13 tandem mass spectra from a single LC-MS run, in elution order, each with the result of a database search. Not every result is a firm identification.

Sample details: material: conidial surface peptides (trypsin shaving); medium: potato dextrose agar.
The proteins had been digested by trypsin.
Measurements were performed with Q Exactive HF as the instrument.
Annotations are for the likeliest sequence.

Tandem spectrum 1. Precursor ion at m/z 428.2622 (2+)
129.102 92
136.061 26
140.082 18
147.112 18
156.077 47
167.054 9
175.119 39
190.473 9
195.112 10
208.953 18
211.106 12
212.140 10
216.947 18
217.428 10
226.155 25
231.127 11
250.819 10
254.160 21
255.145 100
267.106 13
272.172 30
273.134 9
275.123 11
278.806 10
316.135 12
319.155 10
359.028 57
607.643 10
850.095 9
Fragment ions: none
Putative peptide: unidentified

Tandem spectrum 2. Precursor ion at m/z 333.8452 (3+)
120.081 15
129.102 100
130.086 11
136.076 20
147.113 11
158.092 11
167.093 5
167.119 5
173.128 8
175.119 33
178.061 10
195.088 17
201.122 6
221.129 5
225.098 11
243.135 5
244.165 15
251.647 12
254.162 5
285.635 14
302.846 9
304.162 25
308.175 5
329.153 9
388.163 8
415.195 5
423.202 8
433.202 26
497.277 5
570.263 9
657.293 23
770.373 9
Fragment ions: y1 (175.12) | y3 (433.20) | y2 (304.16) | y5 (657.29) | y4²⁺ (285.64) | y1-NH3 (158.09) | y6 (770.37) | y5²⁺ (329.15) | y4 (570.26) | y3-H2O (415.20)
Putative peptide: TKLSHEER, 0.98

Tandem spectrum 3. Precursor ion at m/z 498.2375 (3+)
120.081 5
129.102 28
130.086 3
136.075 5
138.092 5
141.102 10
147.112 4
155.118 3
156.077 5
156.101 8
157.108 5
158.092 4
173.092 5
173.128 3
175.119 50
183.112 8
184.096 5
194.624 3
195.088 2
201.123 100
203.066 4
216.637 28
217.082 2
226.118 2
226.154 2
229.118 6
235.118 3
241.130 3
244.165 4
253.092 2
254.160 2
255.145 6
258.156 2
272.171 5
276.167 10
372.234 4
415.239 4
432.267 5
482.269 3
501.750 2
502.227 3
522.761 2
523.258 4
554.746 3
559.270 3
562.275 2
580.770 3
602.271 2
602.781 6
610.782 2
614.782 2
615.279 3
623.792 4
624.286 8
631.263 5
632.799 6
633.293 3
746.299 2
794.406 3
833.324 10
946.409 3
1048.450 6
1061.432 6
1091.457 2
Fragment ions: none
Putative peptide: no confident match

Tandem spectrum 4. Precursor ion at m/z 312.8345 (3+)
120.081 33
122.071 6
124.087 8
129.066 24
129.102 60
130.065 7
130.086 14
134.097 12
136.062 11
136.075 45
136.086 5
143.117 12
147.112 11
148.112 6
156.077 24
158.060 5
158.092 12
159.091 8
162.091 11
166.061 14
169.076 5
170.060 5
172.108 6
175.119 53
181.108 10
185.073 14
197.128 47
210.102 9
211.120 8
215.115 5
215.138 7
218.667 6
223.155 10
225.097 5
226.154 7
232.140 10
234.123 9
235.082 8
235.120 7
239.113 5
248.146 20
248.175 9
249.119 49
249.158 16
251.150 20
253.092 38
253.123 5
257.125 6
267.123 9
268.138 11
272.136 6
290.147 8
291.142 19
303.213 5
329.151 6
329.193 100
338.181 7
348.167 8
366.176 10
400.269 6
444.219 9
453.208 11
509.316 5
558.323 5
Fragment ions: y3 (329.19) | y1 (175.12) | y5²⁺ (291.14) | y1-NH3 (158.09) | y2 (232.14) | int(IHD) (366.18) | y4 (444.22) | a2 (215.14) | y2-NH3 (215.12)
Putative peptide: EIIHDPGR, 0.85 / something else, 0.15

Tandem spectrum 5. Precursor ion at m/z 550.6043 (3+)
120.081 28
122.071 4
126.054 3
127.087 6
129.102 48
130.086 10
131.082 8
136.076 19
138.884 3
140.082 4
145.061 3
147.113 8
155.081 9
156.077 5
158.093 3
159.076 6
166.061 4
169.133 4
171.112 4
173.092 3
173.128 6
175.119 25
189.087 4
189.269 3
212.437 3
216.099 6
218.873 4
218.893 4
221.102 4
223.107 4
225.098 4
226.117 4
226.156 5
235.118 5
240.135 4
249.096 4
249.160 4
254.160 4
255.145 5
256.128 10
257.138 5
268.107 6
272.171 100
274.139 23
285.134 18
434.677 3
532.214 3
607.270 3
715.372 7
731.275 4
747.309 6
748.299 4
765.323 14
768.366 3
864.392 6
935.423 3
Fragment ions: y2 (272.17) | y1 (175.12) | b8 (765.32) | a2 (131.08) | y6 (715.37) | b8-H2O (747.31) | b9 (864.39) | b3 (216.10) | b2 (159.08) | y2-NH3 (255.15) | b8-NH3 (748.30) | int(AGP) (226.12) | y2-H2O (254.16) | b10 (935.42) | y1-NH3 (158.09)
Putative peptide: SAGPHNSNVANTLDPR, 0.90

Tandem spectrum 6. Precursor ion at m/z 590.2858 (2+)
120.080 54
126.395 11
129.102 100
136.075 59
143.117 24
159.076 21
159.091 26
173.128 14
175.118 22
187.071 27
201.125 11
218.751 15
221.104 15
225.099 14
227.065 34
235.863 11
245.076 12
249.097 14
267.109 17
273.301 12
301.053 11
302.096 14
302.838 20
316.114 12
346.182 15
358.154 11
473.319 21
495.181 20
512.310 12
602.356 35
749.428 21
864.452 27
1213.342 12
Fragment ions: y1-H2O (129.10) | imm(F) (120.08) | y5 (602.36) | b2-H2O (227.07) | y7 (864.45) | y4 (473.32) | y6 (749.43) | int(DAD) (302.10) | b3 (316.11) | b2 (245.08)
Putative peptide: (ac)-SDADFEAVRK, 0.95

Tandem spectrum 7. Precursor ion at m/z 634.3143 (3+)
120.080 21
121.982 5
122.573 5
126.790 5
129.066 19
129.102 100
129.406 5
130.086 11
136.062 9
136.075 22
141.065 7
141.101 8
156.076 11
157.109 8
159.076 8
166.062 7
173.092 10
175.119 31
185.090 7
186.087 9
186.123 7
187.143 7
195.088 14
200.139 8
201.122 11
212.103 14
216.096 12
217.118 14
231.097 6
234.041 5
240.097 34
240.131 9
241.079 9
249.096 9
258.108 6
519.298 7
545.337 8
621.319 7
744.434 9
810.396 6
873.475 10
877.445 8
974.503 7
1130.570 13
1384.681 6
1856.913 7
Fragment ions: none
Putative peptide: not identified

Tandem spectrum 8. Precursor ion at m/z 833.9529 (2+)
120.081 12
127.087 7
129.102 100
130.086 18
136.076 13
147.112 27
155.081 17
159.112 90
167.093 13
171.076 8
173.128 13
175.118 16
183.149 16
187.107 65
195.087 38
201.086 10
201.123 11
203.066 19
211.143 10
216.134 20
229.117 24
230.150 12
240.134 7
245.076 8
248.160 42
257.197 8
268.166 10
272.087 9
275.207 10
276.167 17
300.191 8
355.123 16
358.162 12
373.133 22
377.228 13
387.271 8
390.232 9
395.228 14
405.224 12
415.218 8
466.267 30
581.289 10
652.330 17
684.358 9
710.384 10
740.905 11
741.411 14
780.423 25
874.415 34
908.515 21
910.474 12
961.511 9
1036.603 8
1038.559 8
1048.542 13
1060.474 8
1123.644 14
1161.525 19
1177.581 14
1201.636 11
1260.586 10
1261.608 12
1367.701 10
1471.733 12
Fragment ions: none
Putative peptide: none found

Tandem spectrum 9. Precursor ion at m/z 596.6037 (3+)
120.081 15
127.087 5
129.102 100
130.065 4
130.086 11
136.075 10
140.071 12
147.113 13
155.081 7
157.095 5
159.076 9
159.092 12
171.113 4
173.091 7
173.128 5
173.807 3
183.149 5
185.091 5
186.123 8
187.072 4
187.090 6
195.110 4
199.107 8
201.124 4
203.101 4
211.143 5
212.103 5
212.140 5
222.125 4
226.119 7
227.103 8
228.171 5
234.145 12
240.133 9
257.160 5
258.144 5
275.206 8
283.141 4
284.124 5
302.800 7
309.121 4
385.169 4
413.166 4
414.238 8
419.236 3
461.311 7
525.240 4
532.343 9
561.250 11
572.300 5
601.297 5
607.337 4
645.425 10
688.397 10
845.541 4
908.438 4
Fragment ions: none
Putative peptide: none found
Several fragments fit a peptide of similar m/z: ASDQKAVDQSILASVKK, 3+, precursor 596.67. Ions: y1 (147.11) | b2 (159.08) | y2 (275.21) | y4 (461.31) | y5 (532.34) | b6 (601.30) | y6 (645.43) | y8 (845.54)

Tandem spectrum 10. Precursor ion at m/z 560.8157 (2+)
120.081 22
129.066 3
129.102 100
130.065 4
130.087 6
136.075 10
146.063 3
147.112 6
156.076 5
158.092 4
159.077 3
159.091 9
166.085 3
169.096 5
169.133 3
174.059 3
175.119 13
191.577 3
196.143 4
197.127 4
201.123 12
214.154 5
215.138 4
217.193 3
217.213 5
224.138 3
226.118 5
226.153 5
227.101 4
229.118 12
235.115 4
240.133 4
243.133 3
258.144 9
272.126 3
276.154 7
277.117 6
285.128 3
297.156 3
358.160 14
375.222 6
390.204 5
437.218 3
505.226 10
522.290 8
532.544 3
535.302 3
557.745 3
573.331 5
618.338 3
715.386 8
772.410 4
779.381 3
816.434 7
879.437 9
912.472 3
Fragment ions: none
Putative peptide: no peptide assigned

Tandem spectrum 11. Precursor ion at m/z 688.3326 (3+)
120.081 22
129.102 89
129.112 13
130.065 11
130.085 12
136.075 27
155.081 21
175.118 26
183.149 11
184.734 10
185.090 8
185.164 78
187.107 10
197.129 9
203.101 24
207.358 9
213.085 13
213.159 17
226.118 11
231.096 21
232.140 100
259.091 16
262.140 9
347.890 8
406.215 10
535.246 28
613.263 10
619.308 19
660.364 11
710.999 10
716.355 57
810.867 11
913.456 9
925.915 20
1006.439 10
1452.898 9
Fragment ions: y2 (232.14) | a2 (185.16) | y5 (535.25) | y1 (175.12) | y16²⁺ (925.92) | b2 (213.16) | imm(R) (129.11) | y14²⁺ (810.87) | y9 (1006.44)
Putative peptide: LVTEEEISRLNEDSTDGR, 0.90

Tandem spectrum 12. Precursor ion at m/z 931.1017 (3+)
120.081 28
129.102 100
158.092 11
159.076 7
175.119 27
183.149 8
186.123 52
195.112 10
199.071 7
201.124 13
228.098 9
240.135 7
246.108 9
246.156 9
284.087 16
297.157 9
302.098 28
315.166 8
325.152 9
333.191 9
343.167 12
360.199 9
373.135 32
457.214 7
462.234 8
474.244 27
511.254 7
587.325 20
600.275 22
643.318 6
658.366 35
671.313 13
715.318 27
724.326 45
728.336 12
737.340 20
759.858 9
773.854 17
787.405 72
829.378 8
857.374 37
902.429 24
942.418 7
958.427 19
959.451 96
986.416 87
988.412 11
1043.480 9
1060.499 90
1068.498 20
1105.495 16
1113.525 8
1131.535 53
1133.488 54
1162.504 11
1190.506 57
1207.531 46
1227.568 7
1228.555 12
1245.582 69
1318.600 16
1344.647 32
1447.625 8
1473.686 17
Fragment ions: none
Putative peptide: no reliable match

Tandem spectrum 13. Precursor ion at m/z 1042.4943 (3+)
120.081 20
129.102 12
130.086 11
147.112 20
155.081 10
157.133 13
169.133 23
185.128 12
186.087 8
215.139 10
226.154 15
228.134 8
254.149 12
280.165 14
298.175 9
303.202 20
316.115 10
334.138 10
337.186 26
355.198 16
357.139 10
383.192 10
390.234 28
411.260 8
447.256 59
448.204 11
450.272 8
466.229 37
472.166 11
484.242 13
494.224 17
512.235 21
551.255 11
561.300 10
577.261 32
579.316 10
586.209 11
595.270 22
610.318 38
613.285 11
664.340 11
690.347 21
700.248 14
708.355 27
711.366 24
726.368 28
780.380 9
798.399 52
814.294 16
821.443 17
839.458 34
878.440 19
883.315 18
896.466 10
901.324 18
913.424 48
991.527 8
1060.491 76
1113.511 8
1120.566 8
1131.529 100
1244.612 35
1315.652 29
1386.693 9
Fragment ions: none
Putative peptide: not identified